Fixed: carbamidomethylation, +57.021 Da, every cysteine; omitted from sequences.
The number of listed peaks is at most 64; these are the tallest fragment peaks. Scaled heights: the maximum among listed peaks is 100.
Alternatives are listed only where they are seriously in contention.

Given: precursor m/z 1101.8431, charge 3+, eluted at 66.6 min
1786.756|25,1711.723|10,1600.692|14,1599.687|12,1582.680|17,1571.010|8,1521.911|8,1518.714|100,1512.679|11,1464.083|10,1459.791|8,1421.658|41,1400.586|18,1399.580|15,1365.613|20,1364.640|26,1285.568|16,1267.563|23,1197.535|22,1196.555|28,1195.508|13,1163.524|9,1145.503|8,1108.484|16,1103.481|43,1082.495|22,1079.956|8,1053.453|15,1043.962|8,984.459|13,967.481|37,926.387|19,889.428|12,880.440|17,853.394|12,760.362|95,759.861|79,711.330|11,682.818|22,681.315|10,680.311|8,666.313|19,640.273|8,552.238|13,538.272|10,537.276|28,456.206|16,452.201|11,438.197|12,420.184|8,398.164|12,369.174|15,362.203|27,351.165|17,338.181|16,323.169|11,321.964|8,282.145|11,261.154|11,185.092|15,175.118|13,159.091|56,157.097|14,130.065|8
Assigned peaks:
| m/z | ion |
|---|---|
| 157.097 | a2 |
| 159.091 | immonium W |
| 175.118 | y1 |
| 185.092 | b2 |
| 323.169 | internal PGPA |
| 338.181 | y2 |
| 369.174 | b4-H2O |
| 398.164 | internal PAND |
| 456.206 | b5-H2O |
| 537.276 | y4 |
| 552.238 | internal PGPAND |
| 666.313 | y5 |
| 682.818 | y12^2 |
| 711.330 | y13^2 |
| 759.861 | y14^2 |
| 760.362 | y14^2 13C |
| 880.440 | y7 |
| 967.481 | y8 |
| 984.459 | b9 |
| 1082.495 | y9 |
| 1196.555 | y10 |
| 1267.563 | b12-NH3 |
| 1364.640 | y12 |
| 1399.580 | b13 |
| 1400.586 | b13 13C |
| 1421.658 | y13 |
| 1512.679 | b14 |
| 1518.714 | y14 |
| 1582.680 | b15-NH3 |
Possible sequences:
1. SPTTSPIYHN(deam)GQDLSWPGPANDSTLEAQYR (80%)
2. SPTTSPIYHNGQ(deam)DLSWPGPANDSTLEAQYR (10%)
Protein match: Docking protein 3 (DOK3, Q7L591)

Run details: Material from Homo sapiens was analysed. Sample details: clinical group: histologically normal; time: adult; material: B cells; extract: basic reversed-phase peptide fractionation; method: basic reversed-phase fractionation, LTQ Orbitrap Elite; fraction: 08. Proteins were cut into peptides with trypsin. Peptides were fragmented with HCD.